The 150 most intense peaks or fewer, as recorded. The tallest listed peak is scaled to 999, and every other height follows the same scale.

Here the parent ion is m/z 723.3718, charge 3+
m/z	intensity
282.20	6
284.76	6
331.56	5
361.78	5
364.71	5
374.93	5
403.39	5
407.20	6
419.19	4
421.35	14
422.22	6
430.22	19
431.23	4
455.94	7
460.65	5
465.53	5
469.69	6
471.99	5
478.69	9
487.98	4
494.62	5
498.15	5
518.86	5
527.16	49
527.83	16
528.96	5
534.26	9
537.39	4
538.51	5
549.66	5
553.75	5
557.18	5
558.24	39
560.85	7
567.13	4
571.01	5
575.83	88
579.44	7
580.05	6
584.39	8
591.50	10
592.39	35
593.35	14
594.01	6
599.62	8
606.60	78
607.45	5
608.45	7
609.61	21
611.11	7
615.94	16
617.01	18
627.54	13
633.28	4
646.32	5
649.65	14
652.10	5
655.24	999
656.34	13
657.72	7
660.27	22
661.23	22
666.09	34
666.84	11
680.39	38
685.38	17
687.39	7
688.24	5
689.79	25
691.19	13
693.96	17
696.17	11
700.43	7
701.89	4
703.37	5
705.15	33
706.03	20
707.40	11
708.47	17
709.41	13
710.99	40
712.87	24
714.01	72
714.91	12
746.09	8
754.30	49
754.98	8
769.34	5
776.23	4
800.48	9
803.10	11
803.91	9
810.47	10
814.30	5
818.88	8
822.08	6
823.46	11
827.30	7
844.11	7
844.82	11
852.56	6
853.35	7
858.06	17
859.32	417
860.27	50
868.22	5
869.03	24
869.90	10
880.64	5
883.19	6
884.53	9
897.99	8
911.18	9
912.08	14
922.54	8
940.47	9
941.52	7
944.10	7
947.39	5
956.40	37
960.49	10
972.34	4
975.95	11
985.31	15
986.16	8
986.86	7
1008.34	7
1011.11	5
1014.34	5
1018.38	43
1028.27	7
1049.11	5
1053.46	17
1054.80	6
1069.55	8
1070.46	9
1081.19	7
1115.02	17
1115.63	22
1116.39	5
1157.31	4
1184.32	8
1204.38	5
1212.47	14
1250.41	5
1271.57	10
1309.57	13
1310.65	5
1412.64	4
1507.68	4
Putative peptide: GGR[+6.0201]PNEIEPPPPEMPPWQK[+6.0201] (90%)
Modified residues: a heavy SILAC label on R3 and a heavy SILAC label on K19
Elemental formula: C85[13C]12H146N26O28S
Calculated monoisotopic mass: 2167.0923 Da
Bond coverage: 5 of 18
Observed mass: 2167.094 Da
Residues the ladder does not order: G1-E8, P12-M14, P15-K19
Fragment ions: b10++ (527.16); y9++ (558.24); b11++ (575.83); y10++ (606.60); y11++ (655.24); y5 (661.23); y12-H2O++ (710.99); b14++ (754.30); b8 (859.32); b8 M+1 (860.27); b9 (956.40); y8 (1018.38); y9 (1115.63)

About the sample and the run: Source species: Mus musculus. The study asks which proteins are induced by TGFβ in the mouse pituitary cell line TtT/GF, which has folliculostellate and pericyte-like properties. SILAC was used: vehicle-treated cells in light medium were mixed with heavy-labelled cells treated with TGFβ or with the TGFβ receptor I inhibitor SB431542, in three experiments, with fractionated samples measured twice. Sample conditions: strain: TtT/GF; material: cultured cells; silac mix: vehicle (light) and SB431542 TGFβ receptor I inhibitor (heavy); fraction: fraction 5. The peptides come from proteins digested with trypsin. Which instrument? LTQ Orbitrap. Fragment m/z values are accurate only to about 0.5.